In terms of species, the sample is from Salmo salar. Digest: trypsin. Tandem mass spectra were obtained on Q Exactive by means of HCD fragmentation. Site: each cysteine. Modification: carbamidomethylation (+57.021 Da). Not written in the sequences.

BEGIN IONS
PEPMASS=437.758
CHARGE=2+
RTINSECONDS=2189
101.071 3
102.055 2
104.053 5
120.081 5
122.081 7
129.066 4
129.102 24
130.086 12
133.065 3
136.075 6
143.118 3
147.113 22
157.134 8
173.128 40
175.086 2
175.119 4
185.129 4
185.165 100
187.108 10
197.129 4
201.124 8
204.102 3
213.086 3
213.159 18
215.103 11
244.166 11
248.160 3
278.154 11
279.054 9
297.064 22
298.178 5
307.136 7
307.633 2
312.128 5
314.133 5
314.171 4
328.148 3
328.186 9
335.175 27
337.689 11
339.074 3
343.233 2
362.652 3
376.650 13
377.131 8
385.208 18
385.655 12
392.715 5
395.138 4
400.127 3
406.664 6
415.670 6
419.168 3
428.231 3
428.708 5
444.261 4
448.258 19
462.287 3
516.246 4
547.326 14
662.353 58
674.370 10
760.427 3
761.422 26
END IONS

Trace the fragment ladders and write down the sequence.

The 2+ precursor ion, m/z 437.758, has neutral mass 873.501 Da.

Series: y; read from: C-terminus; start: water plus a proton (19.018):
y1 147.113: +128.095 = K
y2 278.154: +131.041 = M
y3 335.175: +57.021 = G
y4 448.258: +113.083 = L/I
y5 547.326: +99.068 = V
y6 662.353: +115.027 = D
y7 761.422: +99.069 = V
Beyond the last y ion, up to the whole peptide (MH+): 113.09 = L/I

b series read N-terminus first; origin at a proton (1.007):
b2 213.159: +212.152 = possibly L/I + V
b3 328.186: +115.027 = D

Peptide match IVDVLGMK; calc. mass 873.499 Da. The ladders do not distinguish L from I.

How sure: almost certain
Peak labels:
147.113	y1 +K
278.154	y2 +M
335.175	y3 +G
448.258	y4 +L
547.326	y5 +V
662.353	y6 +D
761.422	y7 +V
213.159	b2 +IV
328.186	b3 +D
129.102	y1-H2O
130.086	y1-NH3
185.165	a2
187.108	int. VD-CO
215.103	int. VD
314.171	int. VDV
385.208	int. DVLG
104.053	imm(M)